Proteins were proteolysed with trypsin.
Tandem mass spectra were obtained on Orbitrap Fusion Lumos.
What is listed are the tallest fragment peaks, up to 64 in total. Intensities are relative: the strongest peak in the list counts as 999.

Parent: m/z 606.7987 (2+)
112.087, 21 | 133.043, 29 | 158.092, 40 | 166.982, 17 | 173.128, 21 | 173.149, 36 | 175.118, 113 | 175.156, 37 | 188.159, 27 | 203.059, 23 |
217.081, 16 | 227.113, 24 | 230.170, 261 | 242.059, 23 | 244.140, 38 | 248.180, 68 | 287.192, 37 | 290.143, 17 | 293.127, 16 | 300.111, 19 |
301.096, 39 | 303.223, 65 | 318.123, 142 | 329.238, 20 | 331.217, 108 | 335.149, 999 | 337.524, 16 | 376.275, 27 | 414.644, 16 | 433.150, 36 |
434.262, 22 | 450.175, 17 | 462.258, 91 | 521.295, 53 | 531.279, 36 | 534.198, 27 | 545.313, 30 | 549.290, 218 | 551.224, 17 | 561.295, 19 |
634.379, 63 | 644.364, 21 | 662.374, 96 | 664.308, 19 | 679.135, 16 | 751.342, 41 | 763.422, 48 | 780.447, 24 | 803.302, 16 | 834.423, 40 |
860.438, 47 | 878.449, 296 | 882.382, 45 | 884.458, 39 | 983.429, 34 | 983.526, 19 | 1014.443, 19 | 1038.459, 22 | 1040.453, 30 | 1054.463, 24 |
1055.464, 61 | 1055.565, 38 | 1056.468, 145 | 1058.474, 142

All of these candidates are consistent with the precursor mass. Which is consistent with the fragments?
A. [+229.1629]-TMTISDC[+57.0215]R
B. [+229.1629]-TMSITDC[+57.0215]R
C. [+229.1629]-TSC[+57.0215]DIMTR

[+229.1629]-TMSITDC[+57.0215]R, candidate B. b and y ions matched: 9 for A, 13 for B and 3 for C.

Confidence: 99%
Matched peaks: 175.118 = y1+ +R, 335.149 = y2+ +C[+57.0215], 450.175 = y3+ +D, 551.224 = y4+ +T, 664.308 = y5+ +I, 751.342 = y6+ +S, 882.382 = y7+ +M, 331.217 = b1+ +[+229.1629]-T, 462.258 = b2+ +M, 549.290 = b3+ +S, 662.374 = b4+ +I, 763.422 = b5+ +T, 878.449 = b6+ +D, 158.092 = y1-NH3+, 318.123 = y2-NH3+, 433.150 = y3-NH3+, 534.198 = y4-NH3+, 531.279 = b3-H2O+, 644.364 = b4-H2O+, 860.438 = b6-H2O+, 303.223 = a1+, 434.262 = a2+, 521.295 = a3+, 634.379 = a4+, 217.081 = int. TD, 112.087 = imm R-NH3, 133.043 = imm C(cam), 230.170 = whole tag